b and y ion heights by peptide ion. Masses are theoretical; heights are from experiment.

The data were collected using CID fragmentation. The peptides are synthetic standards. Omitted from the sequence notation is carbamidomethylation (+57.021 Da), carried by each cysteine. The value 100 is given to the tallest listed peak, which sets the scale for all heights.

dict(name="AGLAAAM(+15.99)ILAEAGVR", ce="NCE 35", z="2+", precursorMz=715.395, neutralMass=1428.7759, mz=np.array([602.326,828.494,531.289,1046.566,402.246,975.529,899.502,1028.544,1099.582,1117.603,331.209,1255.672,651.366,384.224,455.261,594.824,1156.603,274.187,313.187,1188.641,242.150,523.787,559.305,679.877]), I=np.array([100,89,54,47,45,41,34,33,33,30,28,17,16,10,10,9,9,6,6,5,3,3,2,1]), annotation=["y(6)","y(8)","y(5)","y(10)","y(4)","y(9)","b(10)","b(11)","b(12)","y(11)","y(3)","b(14)","y(13)²⁺","b(5)","b(6)","y(12)²⁺","b(13)","y(2)","b(4)","y(12)","b(3)","y(10)²⁺","y(11)²⁺","y(14)²⁺"])

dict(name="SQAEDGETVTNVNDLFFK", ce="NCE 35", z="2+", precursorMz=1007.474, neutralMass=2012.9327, mz=np.array([1231.544,1097.563,783.404,1297.679,917.385,899.928,996.515,1196.631,882.472,1345.587,441.250,1483.743,1598.770,963.958,531.205,717.269,818.316,864.410,1720.766,554.334,669.361,1426.721,1573.698,294.181,1132.475,1460.614,416.178,1018.432,1727.812,1798.849,1867.834,588.226,649.343,713.864,799.888]), I=np.array([100,67,38,31,17,16,16,16,13,10,9,9,9,8,7,7,5,5,5,4,4,4,4,3,3,3,2,2,2,2,2,1,1,1,1]), annotation=["b(12)","y(9)","y(6)","y(11)","b(9)","y(16)²⁺","y(8)","y(10)","y(7)","b(13)","y(3)","y(13)","y(14)","y(17)²⁺","b(5)","b(7)","b(8)","y(15)²⁺","b(16)","y(4)","y(5)","y(12)","b(15)","y(2)","b(11)","b(14)","b(4)","b(10)","y(15)","y(16)","b(17)","b(6)","y(11)²⁺","y(12)²⁺","y(14)²⁺"])

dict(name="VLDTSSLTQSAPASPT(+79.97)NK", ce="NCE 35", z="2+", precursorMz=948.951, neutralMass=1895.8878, mz=np.array([794.344,1103.558,1181.520,865.382,1358.680,539.223,626.255,1032.521,716.383,899.417,817.430,1271.648,1381.636,697.292,842.875,785.361,442.170,1294.604,429.234,516.266,540.740,603.298,734.838,1200.611,1750.790,328.187,1080.472,1468.668]), I=np.array([100,30,28,27,20,18,18,12,10,9,8,8,8,7,7,5,4,4,3,3,3,3,3,2,2,1,1,1]), annotation=["y(7)","b(11)","y(11)","y(8)","b(14)","y(4)","y(5)","b(10)","b(7)","y(17)²⁺","b(8)","b(13)","y(13)","y(6)","y(16)²⁺","y(15)²⁺","y(3)","y(12)","b(4)","b(5)","y(10)²⁺","b(6)","y(14)²⁺","b(12)","b(17)","b(3)","y(10)","y(14)"])

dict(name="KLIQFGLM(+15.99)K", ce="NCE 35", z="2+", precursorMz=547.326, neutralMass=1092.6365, mz=np.array([852.465,965.549,611.322,739.381,947.538,464.254,800.503,242.186,355.270,483.329,294.148,474.273,630.397,687.419]), I=np.array([100,94,44,39,39,28,22,17,17,17,11,11,11,6]), annotation=["y(7)","y(8)","y(5)","y(6)","b(8)","y(4)","b(7)","b(2)","b(3)","b(4)","y(2)","b(8)²⁺","b(5)","b(6)"])

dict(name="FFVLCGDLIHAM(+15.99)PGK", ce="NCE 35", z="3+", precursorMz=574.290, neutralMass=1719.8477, mz=np.array([713.863,664.328,295.144,607.786,394.213,507.297,787.397,527.771,637.324,385.205,656.318,301.187,441.747,519.260,667.327,724.349,839.376,499.260,710.841,769.403]), I=np.array([100,45,23,23,10,9,7,6,5,3,3,2,2,2,2,2,2,1,1,1]), annotation=["y(13)²⁺","y(12)²⁺","b(2)","y(11)²⁺","b(3)","b(4)","y(14)²⁺","y(10)²⁺","b(11)²⁺","y(7)²⁺","y(6)","y(3)","y(8)²⁺","y(5)","b(5)","b(6)","b(7)","y(9)²⁺","b(12)²⁺","y(7)"])

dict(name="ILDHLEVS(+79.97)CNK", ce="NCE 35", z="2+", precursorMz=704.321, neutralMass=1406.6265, mz=np.array([687.253,820.456,588.185,592.345,591.236,479.261,533.723,721.388,342.202,421.186,647.779,929.380,1066.439,494.231,1181.466,227.175,816.296,296.676,410.732,408.652,1261.528,1147.485,631.268,344.130,574.246]), I=np.array([100,88,82,65,52,51,49,49,27,25,21,20,20,14,12,11,9,7,7,6,5,4,3,2,2]), annotation=["y(5)","b(7)","y(4)","b(5)","y(9)²⁺","b(4)","y(8)²⁺","b(6)","b(3)","y(3)","y(10)²⁺","y(7)","y(8)","b(8)²⁺","y(9)","b(2)","y(6)","b(5)²⁺","b(7)²⁺","y(6)²⁺","b(10)","b(9)","b(10)²⁺","y(5)²⁺","b(9)²⁺"])

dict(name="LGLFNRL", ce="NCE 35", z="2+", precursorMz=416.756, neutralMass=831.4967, mz=np.array([549.314,331.703,402.246,662.398,719.420,284.197,171.113,351.208,431.265,288.203,701.409,360.214,132.102]), I=np.array([100,53,40,40,37,26,18,15,5,4,4,3,2]), annotation=["y(4)","y(5)²⁺","y(3)","y(5)","y(6)","b(3)","b(2)","b(6)²⁺","b(4)","y(2)","b(6)","y(6)²⁺","y(1)"])

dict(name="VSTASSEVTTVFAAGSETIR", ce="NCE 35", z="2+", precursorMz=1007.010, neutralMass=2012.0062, mz=np.array([951.489,662.299,1252.653,804.421,733.384,1351.674,1050.558,1151.605,605.325,1062.531,1280.637,1209.600,963.463,761.368,1408.695,1480.764,518.293,626.830,389.251,862.415,1495.728,1567.796,1654.828,913.960,957.476,1624.770,1725.818,1838.902]), I=np.array([100,49,35,33,32,24,23,19,11,11,8,7,6,5,5,5,4,4,3,3,3,3,3,2,2,2,2,2]), annotation=["y(9)","b(7)","y(12)","y(8)","y(7)","b(14)","y(10)","y(11)","y(5)","b(11)","b(13)","b(12)","b(10)","b(8)","b(15)","y(14)","y(4)","y(12)²⁺","y(3)","b(9)","b(16)","y(15)","y(16)","y(18)²⁺","y(19)²⁺","b(17)","b(18)","b(19)"])

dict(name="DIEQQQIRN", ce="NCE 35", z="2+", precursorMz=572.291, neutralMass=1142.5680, mz=np.array([855.421,289.162,506.265,458.236,530.305,1011.522,402.246,742.337,658.363,786.422,514.778,915.464,614.278,486.219,358.161,229.118,393.714,329.685]), I=np.array([100,97,68,49,37,34,29,29,28,26,25,24,16,15,13,10,10,7]), annotation=["b(7)","y(2)","b(8)²⁺","y(7)²⁺","y(4)","b(8)","y(3)","b(6)","y(5)","y(6)","y(8)²⁺","y(7)","b(5)","b(4)","b(3)","b(2)","y(6)²⁺","y(5)²⁺"])